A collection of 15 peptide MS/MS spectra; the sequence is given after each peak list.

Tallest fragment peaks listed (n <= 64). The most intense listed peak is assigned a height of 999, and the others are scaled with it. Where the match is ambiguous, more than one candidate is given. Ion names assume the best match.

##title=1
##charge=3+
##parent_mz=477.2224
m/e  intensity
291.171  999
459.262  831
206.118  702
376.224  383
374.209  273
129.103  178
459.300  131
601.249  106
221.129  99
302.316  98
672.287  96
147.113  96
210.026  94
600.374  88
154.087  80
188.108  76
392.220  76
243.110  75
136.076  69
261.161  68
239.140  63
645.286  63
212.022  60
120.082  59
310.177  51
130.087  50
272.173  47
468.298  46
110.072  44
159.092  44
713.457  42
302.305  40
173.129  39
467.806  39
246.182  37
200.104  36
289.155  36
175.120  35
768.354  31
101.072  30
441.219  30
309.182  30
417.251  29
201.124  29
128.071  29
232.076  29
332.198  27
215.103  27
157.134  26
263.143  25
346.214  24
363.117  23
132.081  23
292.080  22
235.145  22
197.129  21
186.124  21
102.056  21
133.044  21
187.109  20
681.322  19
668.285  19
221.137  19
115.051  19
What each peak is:
ion	m/z
y1-H2O	129.103
y4	601.249
y5	672.287
y1	147.113
imm Y	136.076
b6	645.286
y2	310.177
y1-NH3	130.087
a3	272.173
y3	441.219
imm E	102.056
imm C(cam)	133.044
Matches:
  NGKTEDLAC[+57.0215]MYK (high, 90%)
Monoisotopic mass: 1428.6377 Da
Mass error: +5.3 ppm
Protein's organism: Bos taurus
Measured neutral mass: 1428.645 Da

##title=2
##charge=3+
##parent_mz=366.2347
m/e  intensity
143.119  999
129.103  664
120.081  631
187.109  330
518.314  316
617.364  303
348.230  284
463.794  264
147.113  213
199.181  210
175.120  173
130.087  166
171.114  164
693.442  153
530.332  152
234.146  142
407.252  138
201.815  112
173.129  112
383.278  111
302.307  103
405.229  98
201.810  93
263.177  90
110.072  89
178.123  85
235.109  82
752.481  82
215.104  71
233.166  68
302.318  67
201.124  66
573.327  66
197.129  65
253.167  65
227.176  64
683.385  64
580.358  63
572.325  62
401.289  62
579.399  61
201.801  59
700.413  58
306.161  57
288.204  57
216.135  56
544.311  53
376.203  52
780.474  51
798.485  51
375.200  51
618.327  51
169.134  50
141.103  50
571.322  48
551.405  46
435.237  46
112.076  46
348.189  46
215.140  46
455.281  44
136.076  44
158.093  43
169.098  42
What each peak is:
ion	m/z
a2	143.119
y1-H2O	129.103
y8^2+	463.794
y1	147.113
y1-NH3	130.087
b2	171.114
y2	234.146
y7^2+	407.252
int LIR	383.278
y6-NH3	683.385
y6	700.413
y2-H2O	216.135
y5	544.311
y3	348.189
y8-NH3^2+	455.281
Matches:
  GLLIRPVNSK (very high, 99%)
Monoisotopic mass: 1095.6764 Da
Mass error: +5.3 ppm
Protein's organism: Bos taurus
Measured neutral mass: 1095.682 Da

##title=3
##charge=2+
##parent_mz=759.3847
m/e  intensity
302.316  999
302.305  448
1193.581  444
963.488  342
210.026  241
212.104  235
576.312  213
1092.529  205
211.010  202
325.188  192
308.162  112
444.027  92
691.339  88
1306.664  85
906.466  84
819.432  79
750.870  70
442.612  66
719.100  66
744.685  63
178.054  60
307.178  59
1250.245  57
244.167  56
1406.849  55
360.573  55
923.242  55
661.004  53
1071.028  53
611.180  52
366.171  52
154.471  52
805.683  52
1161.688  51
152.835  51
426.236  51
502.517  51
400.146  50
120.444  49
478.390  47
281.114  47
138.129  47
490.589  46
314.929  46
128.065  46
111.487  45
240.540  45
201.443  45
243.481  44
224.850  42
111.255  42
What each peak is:
ion	m/z
y11	1193.581
y9	963.488
b2	212.104
y5	576.312
y10	1092.529
b3	325.188
b3-NH3	308.162
y6	691.339
y12	1306.664
y8	906.466
y7	819.432
precursor-NH3^2+	750.870
b3-H2O	307.178
b4	426.236
Matches:
  NPLTEGSKDAQTTR (very high, 99%)
Monoisotopic mass: 1516.7481 Da
Mass error: +4.4 ppm
Protein's organism: Bos taurus
Measured neutral mass: 1516.755 Da

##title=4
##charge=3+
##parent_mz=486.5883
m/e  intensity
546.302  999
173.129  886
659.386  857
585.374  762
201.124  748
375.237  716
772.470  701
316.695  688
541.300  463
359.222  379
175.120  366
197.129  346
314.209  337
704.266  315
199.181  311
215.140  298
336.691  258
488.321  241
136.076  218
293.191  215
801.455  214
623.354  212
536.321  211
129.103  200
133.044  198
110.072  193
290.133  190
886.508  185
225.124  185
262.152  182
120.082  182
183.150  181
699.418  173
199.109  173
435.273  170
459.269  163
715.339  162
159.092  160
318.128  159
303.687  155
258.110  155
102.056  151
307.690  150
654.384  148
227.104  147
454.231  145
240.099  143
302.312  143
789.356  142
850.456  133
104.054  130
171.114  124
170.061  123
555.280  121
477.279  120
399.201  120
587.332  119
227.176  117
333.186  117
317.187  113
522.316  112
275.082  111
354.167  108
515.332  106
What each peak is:
ion	m/z
y5	585.374
y3	375.237
y1	175.120
int IIS	314.209
a2	215.140
y4	488.321
y5^2+	293.191
imm C(cam)	133.044
b2-H2O	225.124
y2	262.152
y6	699.418
a1	102.056
b3-H2O	354.167
Matches:
  ELEQVC[+57.0215]NPIISR (very high, 99%)
Monoisotopic mass: 1456.7344 Da
Mass error: +5.9 ppm
Measured neutral mass: 1456.743 Da

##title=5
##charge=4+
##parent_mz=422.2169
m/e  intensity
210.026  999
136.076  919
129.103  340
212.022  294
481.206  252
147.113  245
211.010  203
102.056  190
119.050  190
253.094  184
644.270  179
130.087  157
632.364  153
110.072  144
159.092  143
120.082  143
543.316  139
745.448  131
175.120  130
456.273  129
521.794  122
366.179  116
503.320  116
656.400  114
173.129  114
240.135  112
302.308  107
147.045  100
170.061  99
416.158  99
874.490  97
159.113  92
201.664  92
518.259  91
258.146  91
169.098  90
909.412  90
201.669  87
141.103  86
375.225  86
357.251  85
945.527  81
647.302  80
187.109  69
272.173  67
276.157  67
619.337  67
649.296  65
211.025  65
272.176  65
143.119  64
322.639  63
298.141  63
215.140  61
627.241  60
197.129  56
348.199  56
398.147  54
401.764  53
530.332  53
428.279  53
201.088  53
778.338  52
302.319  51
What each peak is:
ion	m/z
imm Y	136.076
y1-H2O	129.103
int DHLD	481.206
y1	147.113
imm E	102.056
b5	644.270
y1-NH3	130.087
y5	632.364
imm H	110.072
y6	745.448
y9^2+	521.794
int DHL	366.179
y4	503.320
b3	416.158
y7	874.490
y2-H2O	258.146
y3	375.225
y8	945.527
y2	276.157
b5^2+	322.639
int PAE	298.141
y9^3+	348.199
b3-H2O	398.147
Matches:
  YDHLDPAEIEKVEK (very high, 99%)
Monoisotopic mass: 1684.8308 Da
Mass error: +4.5 ppm
Protein's organism: Bos taurus
Measured neutral mass: 1684.838 Da

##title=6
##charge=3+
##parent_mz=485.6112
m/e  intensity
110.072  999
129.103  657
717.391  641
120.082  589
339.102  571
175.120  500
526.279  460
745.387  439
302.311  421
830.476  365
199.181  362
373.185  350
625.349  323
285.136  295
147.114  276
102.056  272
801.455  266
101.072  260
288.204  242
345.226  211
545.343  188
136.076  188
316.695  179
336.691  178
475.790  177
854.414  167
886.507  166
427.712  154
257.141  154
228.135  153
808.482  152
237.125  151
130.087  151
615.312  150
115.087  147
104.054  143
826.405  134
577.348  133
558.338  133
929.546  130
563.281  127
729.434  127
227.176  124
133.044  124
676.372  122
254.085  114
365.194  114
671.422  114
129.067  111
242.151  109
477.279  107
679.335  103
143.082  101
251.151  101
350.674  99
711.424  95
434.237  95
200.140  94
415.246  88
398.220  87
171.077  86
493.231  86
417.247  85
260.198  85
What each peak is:
ion	m/z
imm H	110.072
y6	717.391
imm F	120.082
y1	175.120
b4	526.279
y7	830.476
b5	625.349
b2	285.136
imm E	102.056
imm Q	101.072
y2	288.204
y4	545.343
a2	257.141
y8	929.546
b3	398.220
y3	417.247
Matches:
  HFLQVLGDKEIR (very high, 99%)
Monoisotopic mass: 1453.8041 Da
Mass error: +5.2 ppm
Protein's organism: Bos taurus
Measured neutral mass: 1453.812 Da

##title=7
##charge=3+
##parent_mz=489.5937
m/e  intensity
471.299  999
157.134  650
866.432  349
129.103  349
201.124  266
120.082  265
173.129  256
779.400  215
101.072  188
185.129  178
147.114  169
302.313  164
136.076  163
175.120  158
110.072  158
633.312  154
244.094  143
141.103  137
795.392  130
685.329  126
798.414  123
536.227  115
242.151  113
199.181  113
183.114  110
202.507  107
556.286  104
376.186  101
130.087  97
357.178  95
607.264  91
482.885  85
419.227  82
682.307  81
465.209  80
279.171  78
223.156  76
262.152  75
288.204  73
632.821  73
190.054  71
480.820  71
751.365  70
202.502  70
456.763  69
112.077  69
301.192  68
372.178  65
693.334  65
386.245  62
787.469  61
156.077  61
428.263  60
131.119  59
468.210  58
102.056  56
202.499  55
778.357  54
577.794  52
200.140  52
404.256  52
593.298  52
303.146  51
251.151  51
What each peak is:
ion	m/z
a2	157.134
y1-H2O	129.103
imm Q	101.072
b2	185.129
y1	147.114
imm H	110.072
y11-NH3^2+	633.312
y6	685.329
y7	798.414
y5	556.286
y1-NH3	130.087
int LQD	357.178
y4	419.227
y11-H2O^2+	632.821
imm E	102.056
y10^2+	577.794
Matches:
  ALQDLQLEHGSQK (very high, 99%)
Monoisotopic mass: 1465.7525 Da
Mass error: +4.6 ppm
Protein's organism: Bos taurus
Measured neutral mass: 1465.759 Da

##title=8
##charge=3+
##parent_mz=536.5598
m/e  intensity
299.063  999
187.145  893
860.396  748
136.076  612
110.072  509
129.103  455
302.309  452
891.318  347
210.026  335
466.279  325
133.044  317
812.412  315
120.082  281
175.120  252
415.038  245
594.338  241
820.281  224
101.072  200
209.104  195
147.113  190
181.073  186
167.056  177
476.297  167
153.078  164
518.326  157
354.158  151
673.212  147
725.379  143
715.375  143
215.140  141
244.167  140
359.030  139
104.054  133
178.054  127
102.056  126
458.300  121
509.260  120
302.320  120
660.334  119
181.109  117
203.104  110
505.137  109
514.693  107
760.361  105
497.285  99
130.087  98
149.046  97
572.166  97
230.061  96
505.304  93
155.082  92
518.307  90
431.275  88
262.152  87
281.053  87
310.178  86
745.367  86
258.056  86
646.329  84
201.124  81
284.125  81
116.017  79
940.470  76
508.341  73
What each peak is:
ion	m/z
imm Y	136.076
a1	133.044
y6	812.412
y1	175.120
y4	594.338
imm Q	101.072
y5	725.379
imm M	104.054
b4	505.137
y3	431.275
b2-NH3	258.056
y7	940.470
Matches:
  C[+57.0215]NDDYQSMYQKR (very high, 99%)
Monoisotopic mass: 1606.6504 Da
Mass error: +4.4 ppm
Protein's organism: Bos taurus
Measured neutral mass: 1606.658 Da

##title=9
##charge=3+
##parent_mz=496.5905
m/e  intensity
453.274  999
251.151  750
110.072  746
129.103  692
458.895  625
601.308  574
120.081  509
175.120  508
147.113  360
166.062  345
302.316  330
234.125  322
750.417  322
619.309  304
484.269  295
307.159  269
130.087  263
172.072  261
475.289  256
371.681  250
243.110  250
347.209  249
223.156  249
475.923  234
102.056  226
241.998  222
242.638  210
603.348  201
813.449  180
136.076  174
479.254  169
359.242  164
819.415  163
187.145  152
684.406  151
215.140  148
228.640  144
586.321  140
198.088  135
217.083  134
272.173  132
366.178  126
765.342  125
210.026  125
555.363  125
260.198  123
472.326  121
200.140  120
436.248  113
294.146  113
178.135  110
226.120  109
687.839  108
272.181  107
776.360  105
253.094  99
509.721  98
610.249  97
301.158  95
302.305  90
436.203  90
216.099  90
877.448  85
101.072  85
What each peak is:
ion	m/z
b2	251.151
imm H	110.072
y1-H2O	129.103
y11^3+	458.895
imm F	120.081
y1	147.113
y6	750.417
y10^2+	619.309
y1-NH3	130.087
y4	475.289
a2	223.156
imm E	102.056
y5	603.348
y5-NH3	586.321
b3	366.178
y2	260.198
y11^2+	687.839
b5	610.249
imm Q	101.072
Matches:
  LHDEDKFQTNLK (very high, 99%)
Monoisotopic mass: 1486.7416 Da
Mass error: +5.4 ppm
Protein's organism: Bos taurus
Measured neutral mass: 1486.750 Da

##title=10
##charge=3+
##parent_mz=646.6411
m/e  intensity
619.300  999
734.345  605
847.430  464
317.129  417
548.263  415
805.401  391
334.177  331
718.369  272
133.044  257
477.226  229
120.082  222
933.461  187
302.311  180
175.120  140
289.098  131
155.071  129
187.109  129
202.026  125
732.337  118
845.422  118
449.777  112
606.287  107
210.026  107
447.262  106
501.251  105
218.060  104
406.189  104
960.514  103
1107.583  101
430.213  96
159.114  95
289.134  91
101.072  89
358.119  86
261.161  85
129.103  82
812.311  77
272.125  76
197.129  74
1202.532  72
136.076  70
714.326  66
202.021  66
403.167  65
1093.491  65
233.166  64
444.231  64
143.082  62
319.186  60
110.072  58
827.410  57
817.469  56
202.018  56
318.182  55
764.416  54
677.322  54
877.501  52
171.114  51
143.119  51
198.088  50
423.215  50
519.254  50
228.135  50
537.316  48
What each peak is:
ion	m/z
y6	619.300
b3	317.129
y5	548.263
y8	805.401
y7	718.369
a1	133.044
y4	477.226
y9	933.461
y1	175.120
int C[+57.0215]Q	289.098
int SV	187.109
b8	732.337
b9	845.422
b5	501.251
b2	218.060
y3	406.189
b4	430.213
int SV-CO	159.114
a3	289.134
imm Q	101.072
b12-H2O	1202.532
b8-H2O	714.326
y10	1093.491
int AA	143.082
b9-H2O	827.410
int GL	171.114
int GL-CO	143.119
Matches:
  C[+57.0215]GVLASSGLC[+57.0215]QSVAAAC[+57.0215]AR (very high, 99%)
Monoisotopic mass: 1936.8917 Da
Mass error: +5.0 ppm
Protein's organism: Bos taurus
Measured neutral mass: 1936.901 Da

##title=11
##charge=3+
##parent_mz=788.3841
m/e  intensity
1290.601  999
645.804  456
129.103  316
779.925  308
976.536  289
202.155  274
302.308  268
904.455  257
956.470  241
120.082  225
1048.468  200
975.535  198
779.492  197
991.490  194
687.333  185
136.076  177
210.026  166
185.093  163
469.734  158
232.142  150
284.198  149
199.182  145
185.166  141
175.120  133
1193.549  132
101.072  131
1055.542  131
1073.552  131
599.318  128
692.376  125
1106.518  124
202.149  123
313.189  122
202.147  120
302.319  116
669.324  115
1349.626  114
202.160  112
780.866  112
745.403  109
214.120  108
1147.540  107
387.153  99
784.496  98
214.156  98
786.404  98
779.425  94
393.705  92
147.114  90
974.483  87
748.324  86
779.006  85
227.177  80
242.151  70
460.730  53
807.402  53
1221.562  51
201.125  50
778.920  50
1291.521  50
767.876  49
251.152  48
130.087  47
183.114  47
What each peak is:
ion	m/z
y12	1290.601
y12^2+	645.804
y8	904.455
b10-H2O	956.470
imm F	120.082
y9	991.490
b7	687.333
int PS	185.093
y1	175.120
y11	1193.549
b11-H2O	1055.542
b11	1073.552
y6	692.376
y10	1106.518
b7-H2O	669.324
y15-NH3^2+	780.866
int PSDS	387.153
b8	786.404
b8^2+	393.705
b10	974.483
y7	807.402
int VT	201.125
int VT-H2O	183.114
Matches:
  EDKGTGVVTSVPSDSPDDFAALR (very high, 99%)
Monoisotopic mass: 2362.1288 Da
Mass error: +0.7 ppm
Protein's organism: Bos taurus
Measured neutral mass: 2362.130 Da

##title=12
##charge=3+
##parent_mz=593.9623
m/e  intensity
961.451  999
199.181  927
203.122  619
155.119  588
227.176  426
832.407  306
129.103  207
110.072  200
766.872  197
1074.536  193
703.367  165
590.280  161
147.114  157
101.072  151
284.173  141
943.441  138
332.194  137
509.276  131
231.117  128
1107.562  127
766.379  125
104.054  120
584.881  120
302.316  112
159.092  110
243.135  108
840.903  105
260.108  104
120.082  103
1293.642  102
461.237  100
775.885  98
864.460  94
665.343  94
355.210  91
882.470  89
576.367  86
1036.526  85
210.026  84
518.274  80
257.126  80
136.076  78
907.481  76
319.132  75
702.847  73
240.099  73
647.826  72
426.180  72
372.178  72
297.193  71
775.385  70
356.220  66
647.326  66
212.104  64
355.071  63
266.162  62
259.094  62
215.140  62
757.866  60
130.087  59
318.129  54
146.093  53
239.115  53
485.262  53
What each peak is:
ion	m/z
a2	203.122
y1-H2O	129.103
imm H	110.072
y12-NH3^2+	766.872
y1	147.114
imm Q	101.072
y2	284.173
b2	231.117
y9	1107.562
y12-H2O^2+	766.379
imm M	104.054
imm W	159.092
y13^2+	840.903
imm F	120.082
y10	1293.642
y12^2+ isotope	775.885
y5	665.343
y3	355.210
y8	1036.526
y4	518.274
imm Y	136.076
y7	907.481
y11-NH3^2+	702.847
y10^2+ isotope	647.826
y12^2+	775.385
y10^2+	647.326
y2-H2O	266.162
y1-NH3	130.087
Matches:
  VMQQWAENKFYAHK (very high, 99%)
Monoisotopic mass: 1778.8563 Da
Mass error: +4.9 ppm
Protein's organism: Bos taurus
Measured neutral mass: 1778.865 Da

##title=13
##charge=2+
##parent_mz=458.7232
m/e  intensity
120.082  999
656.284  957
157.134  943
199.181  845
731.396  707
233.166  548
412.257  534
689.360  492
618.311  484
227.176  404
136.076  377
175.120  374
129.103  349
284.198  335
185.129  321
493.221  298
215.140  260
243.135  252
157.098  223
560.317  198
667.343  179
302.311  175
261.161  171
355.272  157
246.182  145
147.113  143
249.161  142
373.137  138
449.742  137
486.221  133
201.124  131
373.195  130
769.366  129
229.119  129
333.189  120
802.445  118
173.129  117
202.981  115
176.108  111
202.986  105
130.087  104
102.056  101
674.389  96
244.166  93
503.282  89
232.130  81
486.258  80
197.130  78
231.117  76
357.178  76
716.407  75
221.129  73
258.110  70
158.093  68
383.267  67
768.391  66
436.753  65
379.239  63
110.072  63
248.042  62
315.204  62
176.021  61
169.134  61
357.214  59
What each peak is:
ion	m/z
imm F	120.082
y5	656.284
a2	233.166
imm Y	136.076
y1	175.120
y4	493.221
b2	261.161
y6	769.366
y3	333.189
y1-NH3	158.093
Matches:
  FLYC[+57.0215]SAR (very high, 99%)
Monoisotopic mass: 915.4273 Da
Mass error: +5.0 ppm
Measured neutral mass: 915.432 Da

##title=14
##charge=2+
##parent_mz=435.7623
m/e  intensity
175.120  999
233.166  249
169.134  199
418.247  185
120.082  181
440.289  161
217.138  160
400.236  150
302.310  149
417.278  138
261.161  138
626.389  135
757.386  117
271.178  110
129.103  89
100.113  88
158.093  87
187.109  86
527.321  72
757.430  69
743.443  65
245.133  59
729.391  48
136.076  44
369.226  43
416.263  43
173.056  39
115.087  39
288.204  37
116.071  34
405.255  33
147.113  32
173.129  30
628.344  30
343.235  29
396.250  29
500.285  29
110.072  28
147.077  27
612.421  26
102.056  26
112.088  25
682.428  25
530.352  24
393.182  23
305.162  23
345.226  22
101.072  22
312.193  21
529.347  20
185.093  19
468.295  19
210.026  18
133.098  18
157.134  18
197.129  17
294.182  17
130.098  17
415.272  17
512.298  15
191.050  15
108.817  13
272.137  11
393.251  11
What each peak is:
ion	m/z
y4	440.289
a2	217.138
y6	626.389
y1-H2O	129.103
y5	527.321
y7	757.430
b2	245.133
y1	147.113
y3	343.235
Matches:
  LMVSPPVK (very high, 99%)
Monoisotopic mass: 869.5045 Da
Mass error: +6.4 ppm
Protein's organism: Bos taurus
Measured neutral mass: 869.510 Da

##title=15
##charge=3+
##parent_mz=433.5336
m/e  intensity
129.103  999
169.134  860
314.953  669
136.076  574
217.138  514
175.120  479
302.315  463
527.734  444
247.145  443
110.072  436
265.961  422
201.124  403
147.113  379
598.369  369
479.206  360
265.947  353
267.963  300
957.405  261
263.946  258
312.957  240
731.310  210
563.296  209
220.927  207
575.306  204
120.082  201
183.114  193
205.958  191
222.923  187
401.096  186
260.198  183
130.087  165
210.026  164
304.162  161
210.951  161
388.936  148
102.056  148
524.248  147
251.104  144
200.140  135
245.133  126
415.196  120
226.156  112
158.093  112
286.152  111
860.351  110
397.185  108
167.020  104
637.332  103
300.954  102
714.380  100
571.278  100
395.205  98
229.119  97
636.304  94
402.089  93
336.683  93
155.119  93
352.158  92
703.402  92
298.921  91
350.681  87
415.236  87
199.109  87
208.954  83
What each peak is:
ion	m/z
a2	217.138
y1	175.120
y8^2+	527.734
imm H	110.072
y7^2+	479.206
y7	957.405
y5	731.310
imm E	102.056
b2	245.133
y1-NH3	158.093
y6	860.351
y4	571.278
y8^3+	352.158
Matches:
  LMPPEC[+57.0215]HC[+57.0215]VR (very high, 99%)
Monoisotopic mass: 1297.5730 Da
Mass error: +4.6 ppm
Protein's organism: Bos taurus
Measured neutral mass: 1297.579 Da

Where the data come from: The sample analysed here came from Bos taurus. Sample details: material: in vitro matured oocytes (pool of 200). The digest was prepared with trypsin. Data acquired on Q Exactive.